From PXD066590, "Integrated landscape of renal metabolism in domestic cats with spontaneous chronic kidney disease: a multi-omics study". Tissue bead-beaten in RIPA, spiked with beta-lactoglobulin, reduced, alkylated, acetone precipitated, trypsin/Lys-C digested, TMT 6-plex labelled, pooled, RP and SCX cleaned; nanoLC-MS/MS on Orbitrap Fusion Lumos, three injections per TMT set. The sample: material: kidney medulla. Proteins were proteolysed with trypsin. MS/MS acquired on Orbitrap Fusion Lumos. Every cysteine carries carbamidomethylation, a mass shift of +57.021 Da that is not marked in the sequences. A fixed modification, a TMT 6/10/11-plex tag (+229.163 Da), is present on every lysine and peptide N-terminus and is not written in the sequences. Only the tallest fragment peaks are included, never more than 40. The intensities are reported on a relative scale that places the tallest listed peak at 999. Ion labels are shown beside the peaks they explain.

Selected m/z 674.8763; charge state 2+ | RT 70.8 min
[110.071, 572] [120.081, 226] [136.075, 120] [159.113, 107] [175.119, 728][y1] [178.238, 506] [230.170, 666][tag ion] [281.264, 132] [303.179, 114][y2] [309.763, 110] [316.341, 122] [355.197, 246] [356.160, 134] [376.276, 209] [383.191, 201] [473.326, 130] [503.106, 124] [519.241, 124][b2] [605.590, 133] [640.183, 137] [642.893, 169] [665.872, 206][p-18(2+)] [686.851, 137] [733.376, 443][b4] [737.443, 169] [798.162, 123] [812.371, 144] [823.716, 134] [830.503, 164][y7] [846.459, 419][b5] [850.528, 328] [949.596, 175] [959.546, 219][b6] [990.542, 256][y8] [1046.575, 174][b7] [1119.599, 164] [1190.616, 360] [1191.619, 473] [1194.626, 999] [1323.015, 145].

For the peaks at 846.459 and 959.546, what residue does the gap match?
The step is 113.087; leucine or isoleucine (L/I) has residue mass 113.084 and matches it.

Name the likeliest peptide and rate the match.
#1 ECLTLLSQR - confident

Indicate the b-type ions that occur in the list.
b2, b4, b5, b6 and b7.

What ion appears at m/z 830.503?
m/z 830.503 is y7: the last 7 residues (LTLLSQR), charge 1+.

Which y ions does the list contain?
y1, y2, y7 and y8.

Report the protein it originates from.
Metaxin-1 (A0ABI7X053), residues 556 to 564 (shared; other genes: 4).